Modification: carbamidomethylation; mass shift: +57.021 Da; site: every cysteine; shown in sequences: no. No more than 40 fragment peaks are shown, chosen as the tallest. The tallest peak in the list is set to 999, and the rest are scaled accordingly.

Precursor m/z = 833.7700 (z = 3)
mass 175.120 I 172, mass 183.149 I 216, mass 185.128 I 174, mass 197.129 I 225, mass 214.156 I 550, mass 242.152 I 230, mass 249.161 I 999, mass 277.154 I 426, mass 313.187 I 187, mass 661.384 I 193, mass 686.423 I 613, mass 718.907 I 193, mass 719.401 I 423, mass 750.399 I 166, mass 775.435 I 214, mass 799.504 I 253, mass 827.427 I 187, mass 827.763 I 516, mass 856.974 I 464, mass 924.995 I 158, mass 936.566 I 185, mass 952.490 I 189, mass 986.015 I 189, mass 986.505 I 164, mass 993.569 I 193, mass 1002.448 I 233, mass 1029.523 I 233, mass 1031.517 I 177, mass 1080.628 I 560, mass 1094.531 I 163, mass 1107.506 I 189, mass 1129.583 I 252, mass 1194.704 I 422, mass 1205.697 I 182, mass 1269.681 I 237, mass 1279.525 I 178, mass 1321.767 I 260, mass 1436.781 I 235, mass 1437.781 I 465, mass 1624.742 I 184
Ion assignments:
y1	175.120
internal LA	185.128
a2	214.156
b2	242.152
internal YI-CO	249.161
internal YI	277.154
b3	313.187
y13^2+	661.384
y6	686.423
y14^2+	718.907
y15^2+	775.435
y7	799.504
precursor-H2O^3+	827.427
precursor-NH3^3+	827.763
y16^2+	856.974
y8	936.566
y18^2+	986.015
y10	1080.628
y13	1321.767
y14	1436.781
y14 isotope	1437.781
Top hit: QLANTEEYIDGALSGHLGEVLIR with an M+1 precursor
ID confidence: low
Lower-ranked matches: QLAN[Deamidated]TEEYIDGALSGHLGEVLIR (very low)
The extra dalton could be deamidation or an isotope peak.
Source protein: Small nuclear ribonucleoprotein F (SNRPF, P62306)
Location: 43-65
Organism: Homo sapiens
Neutral mass: 2498.288 Da (M+1 peak)

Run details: The sample was prepared from Homo sapiens. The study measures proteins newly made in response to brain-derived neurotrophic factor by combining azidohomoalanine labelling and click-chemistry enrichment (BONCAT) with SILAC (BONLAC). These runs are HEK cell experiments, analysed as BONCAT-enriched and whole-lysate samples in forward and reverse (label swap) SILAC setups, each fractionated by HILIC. Sample conditions: material: cultured cells; fraction: HILIC fraction 08. Acquired with HCD fragmentation.